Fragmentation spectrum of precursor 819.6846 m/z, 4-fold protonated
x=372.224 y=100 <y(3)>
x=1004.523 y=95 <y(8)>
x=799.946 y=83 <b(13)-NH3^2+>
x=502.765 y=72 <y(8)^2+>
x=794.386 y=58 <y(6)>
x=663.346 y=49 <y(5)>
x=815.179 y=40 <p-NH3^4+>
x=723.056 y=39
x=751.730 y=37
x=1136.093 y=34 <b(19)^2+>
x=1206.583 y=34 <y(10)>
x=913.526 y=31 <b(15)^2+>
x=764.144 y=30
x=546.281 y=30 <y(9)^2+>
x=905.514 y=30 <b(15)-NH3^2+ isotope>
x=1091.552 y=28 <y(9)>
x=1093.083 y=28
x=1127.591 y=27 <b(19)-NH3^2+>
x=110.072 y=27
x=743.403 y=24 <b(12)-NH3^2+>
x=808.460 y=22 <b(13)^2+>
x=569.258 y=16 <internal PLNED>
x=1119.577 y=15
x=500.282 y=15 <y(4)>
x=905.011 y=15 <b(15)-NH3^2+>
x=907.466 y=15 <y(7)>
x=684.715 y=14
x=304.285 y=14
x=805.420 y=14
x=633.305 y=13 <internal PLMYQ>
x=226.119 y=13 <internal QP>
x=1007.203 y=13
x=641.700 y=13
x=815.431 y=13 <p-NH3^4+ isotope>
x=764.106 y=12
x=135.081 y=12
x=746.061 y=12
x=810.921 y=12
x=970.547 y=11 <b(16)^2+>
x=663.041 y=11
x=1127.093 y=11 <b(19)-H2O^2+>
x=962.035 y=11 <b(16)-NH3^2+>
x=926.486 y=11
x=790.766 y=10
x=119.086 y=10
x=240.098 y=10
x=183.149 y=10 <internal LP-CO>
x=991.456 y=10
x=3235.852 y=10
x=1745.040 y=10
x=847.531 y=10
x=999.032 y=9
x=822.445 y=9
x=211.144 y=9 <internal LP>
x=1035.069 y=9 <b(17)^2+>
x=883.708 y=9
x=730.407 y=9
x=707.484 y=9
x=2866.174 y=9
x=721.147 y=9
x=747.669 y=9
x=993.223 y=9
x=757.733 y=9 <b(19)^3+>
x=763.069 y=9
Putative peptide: QTARKRFVQKC(cam)VLPLNEDSPLMYQPQK picked at isotope +1 [75%] / QTARKRFVQKC(cam)VLPLN(deam)EDSPLMYQPQK [10%]
Protein: Zinc finger protein 644 (ZNF644, Q9H582) | Position in protein: 1196-1222

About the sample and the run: The analysed material came from Homo sapiens. Experimental condition: strain: U2OS; material: cells; extract: SUMO-modified peptides enriched; method: Q Exactive HF, fractionated; fraction: fraction 6. Peptide fragmentation: HCD.